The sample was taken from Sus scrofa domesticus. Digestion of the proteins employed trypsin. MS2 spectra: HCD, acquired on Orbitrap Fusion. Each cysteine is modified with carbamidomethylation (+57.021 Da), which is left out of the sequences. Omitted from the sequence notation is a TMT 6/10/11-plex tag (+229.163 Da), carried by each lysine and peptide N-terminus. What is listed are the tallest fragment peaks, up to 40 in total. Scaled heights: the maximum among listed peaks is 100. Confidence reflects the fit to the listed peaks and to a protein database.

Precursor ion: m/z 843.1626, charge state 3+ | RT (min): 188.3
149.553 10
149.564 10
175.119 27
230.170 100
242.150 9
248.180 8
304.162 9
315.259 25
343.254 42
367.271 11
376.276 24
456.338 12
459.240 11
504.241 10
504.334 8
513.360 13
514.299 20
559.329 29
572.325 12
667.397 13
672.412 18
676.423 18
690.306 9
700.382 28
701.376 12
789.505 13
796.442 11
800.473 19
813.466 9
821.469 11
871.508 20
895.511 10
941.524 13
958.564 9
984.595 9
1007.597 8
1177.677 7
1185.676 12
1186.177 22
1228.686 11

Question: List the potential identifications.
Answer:
1. LSEIQALTLTEEKVPLER, 99%

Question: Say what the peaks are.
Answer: 230.170 intact tag | 343.254 b1 | 559.329 b3 | 175.119 y1 | 315.259 a1 | 871.508 b6 | 514.299 y4 | 800.473 b5 | 672.412 b4 | 304.162 y2 | 984.595 b7 | 1007.597 b14 2+
Apparently also in the isolation window: ILGYIVEYQK (2+, m/z 842.51): 376.276 y1 | 456.338 b2 | 504.334 y2 | 513.360 b3 | 667.397 y3 | 676.423 b4 | 789.505 b5 | 796.442 y4 | 895.511 y5 | 1228.686 y8